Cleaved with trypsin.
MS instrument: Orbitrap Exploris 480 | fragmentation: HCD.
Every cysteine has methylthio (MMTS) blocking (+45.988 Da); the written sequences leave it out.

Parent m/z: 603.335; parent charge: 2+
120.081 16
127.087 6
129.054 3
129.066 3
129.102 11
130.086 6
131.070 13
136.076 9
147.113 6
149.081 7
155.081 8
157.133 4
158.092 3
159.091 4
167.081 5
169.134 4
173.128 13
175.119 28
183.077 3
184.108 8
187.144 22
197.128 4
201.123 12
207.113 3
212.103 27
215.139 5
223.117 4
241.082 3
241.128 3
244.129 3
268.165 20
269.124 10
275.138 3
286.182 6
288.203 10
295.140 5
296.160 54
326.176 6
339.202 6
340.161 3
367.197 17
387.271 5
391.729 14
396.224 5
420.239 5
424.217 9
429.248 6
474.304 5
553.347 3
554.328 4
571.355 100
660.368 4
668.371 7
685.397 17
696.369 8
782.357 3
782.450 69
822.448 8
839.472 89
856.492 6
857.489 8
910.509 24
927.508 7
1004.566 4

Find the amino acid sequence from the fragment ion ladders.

Charge 2+ and m/z 603.335 put the neutral mass of the precursor at 1204.655 Da.

From the C-terminus, the y series, with water plus one proton (19.018) as its origin:
y1 175.119: +156.101 = R
y2 288.203: +113.084 = L/I
y3 387.271: +99.068 = V
y4 474.304: +87.033 = S
y5 571.355: +97.051 = P
y6 685.397: +114.042 = N
y7 782.450: +97.053 = P
y8 839.472: +57.022 = G
y9 910.509: +71.037 = A
Taking the last y ion from MH+ leaves 295.15 = a gap that this step does not resolve

b-ion series, N-terminus onward, starting at 1.007 (a proton):
b ion 183.077: +182.070 = a gap that this step does not resolve
b ion 296.160: +113.083 = L/I
b ion 367.197: +71.037 = A
b ion 424.217: +57.020 = G

Partial sequence: [182.070]LAGPNPSVLR. Read L as L or I.

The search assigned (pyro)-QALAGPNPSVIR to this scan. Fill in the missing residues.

The gap of 182.070 is (pyro)-QA, calculated 182.069.
Whole peptide: calculated 1204.656 Da, measured 1204.655.

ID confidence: near certain
Interpreted peaks:
- y1, 175.12
- y2, 288.20
- y3, 387.27
- y4, 474.30
- y5, 571.36
- y6, 685.40
- y7, 782.45
- y7(2+), 391.73
- y8, 839.47
- y8(2+), 420.24
- y9, 910.51
- b2, 183.08
- b3, 296.16
- b4, 367.20
- b5, 424.22
- y1-NH3, 158.09
- y5-H2O, 553.35
- y5-NH3, 554.33
- y6-NH3, 668.37
- y8-NH3, 822.45
- a2, 155.08
- a3, 268.17
- a4, 339.20
- a5, 396.22
- internal-AG, 129.07
- internal-PN-CO, 184.11
- internal-PN, 212.10
- internal-GPN, 269.12
- internal-AGPN, 340.16